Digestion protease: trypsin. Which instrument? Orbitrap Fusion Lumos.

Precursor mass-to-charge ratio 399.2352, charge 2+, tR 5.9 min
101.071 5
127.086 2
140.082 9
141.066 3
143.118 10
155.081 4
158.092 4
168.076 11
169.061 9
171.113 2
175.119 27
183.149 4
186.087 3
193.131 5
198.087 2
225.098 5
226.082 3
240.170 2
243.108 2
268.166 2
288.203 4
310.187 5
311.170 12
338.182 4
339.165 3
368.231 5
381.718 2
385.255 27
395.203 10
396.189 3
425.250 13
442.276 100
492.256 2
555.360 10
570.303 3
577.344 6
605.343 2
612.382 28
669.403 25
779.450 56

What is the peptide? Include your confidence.
1. QGGLGPIR (almost certain)

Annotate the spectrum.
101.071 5 a1
127.086 2 int. GP-CO
140.082 9 none
141.066 3 none
143.118 10 int. GL-CO
155.081 4 int. GP
158.092 4 a2
168.076 11 b2-H2O
169.061 9 b2-NH3
171.113 2 int. GL
175.119 27 y1
183.149 4 none
186.087 3 b2
193.131 5 none
198.087 2 none
225.098 5 b3-H2O
226.082 3 b3-NH3
240.170 2 none
243.108 2 b3
268.166 2 int. LGP
288.203 4 y2
310.187 5 none
311.170 12 none
338.182 4 b4-H2O
339.165 3 b4-NH3
368.231 5 y3-NH3
381.718 2 none
385.255 27 y3
395.203 10 b5-H2O
396.189 3 b5-NH3
425.250 13 y4-NH3
442.276 100 y4
492.256 2 b6-H2O
555.360 10 y5
570.303 3 none
577.344 6 none
605.343 2 b7-H2O
612.382 28 y6
669.403 25 y7
779.450 56 none